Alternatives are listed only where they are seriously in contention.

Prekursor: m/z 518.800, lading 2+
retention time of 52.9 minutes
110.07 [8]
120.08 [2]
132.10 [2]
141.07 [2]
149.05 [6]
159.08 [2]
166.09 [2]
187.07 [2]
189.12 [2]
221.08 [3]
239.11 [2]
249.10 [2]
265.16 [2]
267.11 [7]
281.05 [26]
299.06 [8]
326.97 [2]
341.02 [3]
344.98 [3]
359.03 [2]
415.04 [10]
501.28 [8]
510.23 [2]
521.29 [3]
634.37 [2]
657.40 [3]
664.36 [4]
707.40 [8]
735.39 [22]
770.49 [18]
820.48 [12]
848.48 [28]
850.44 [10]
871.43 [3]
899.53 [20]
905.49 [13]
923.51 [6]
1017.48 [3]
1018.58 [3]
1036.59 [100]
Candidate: HELRQAIGL
P(correct): 99%
Competing matches: none found
PTMs: none; Backbone bonds with an ion: 7 of 8; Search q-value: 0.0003; Source protein: Grancalcin (GCA, P28676); Position in protein: 142-150; Taxon: Homo sapiens; Stretches of unproven order: R4-Q5
Interpreted peaks:
  110.07 imm. H
  132.10 y1
  189.12 y2
  239.11 a2
  249.10 b2-H2O
  267.11 b2
  657.40 y6
  664.36 b5
  707.40 a6
  735.39 b6
  770.49 y7
  820.48 a7
  848.48 b7
  899.53 y8
  905.49 b8
  1036.59 p

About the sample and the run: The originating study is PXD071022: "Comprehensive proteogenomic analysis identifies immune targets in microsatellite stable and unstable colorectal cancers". The sample is from Homo sapiens. Recorded for this sample: material: primary tumor tissue (colon); clinical group: colorectal adenocarcinoma; extract: HLA class I peptides (W6/32 immunoprecipitation). No protease was used to prepare these peptides. Instrument | Orbitrap Ascend.